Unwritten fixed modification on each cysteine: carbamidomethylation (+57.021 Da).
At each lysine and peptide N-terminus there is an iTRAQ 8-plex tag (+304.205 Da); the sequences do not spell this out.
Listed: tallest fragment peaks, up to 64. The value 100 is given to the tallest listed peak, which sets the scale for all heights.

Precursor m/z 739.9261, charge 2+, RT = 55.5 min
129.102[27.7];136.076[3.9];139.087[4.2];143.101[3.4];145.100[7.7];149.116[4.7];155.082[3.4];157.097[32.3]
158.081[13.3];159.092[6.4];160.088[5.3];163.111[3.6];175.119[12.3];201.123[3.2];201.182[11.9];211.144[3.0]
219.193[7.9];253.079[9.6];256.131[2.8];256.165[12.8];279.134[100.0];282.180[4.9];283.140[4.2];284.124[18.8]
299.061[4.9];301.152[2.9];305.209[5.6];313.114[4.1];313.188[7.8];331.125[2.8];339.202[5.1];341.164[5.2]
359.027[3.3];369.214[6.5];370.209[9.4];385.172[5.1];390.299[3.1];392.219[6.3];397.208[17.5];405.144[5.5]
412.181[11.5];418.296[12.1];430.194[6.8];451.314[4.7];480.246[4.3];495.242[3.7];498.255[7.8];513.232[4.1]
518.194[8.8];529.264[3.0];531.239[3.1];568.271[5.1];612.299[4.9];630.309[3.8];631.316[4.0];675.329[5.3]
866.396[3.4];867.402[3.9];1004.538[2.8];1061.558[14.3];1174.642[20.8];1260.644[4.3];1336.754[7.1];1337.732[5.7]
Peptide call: LGGCILSLWR
Estimated probability: 90%
Alternative assignments: none close
Modifications: only the fixed ones
Molecular formula: C60[13C]7H111N18[15N]O16S
Intensity explained: 9%
Cleavages seen: 3 of 9
Source protein: Sortilin-related receptor (C7M84_018209, A0A423SHY7)
Protein's organism: Penaeus vannamei
Precursor neutral mass: 1477.838 Da
Order not shown by the fragments: G3-W9
Interpreted peaks:
175.119 → y1
1004.538 → y8
1061.558 → y9
418.296 → b1
390.299 → a1
159.092 → Imm-W

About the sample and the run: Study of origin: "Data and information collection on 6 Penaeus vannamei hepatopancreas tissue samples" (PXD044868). The sample is from Penaeus vannamei. Conditions of this sample: material: hepatopancreas; treatment: white spot syndrome virus infection; time: 12 h post infection. Proteolysis was carried out with trypsin. Tandem mass spectra were obtained on Q Exactive HF.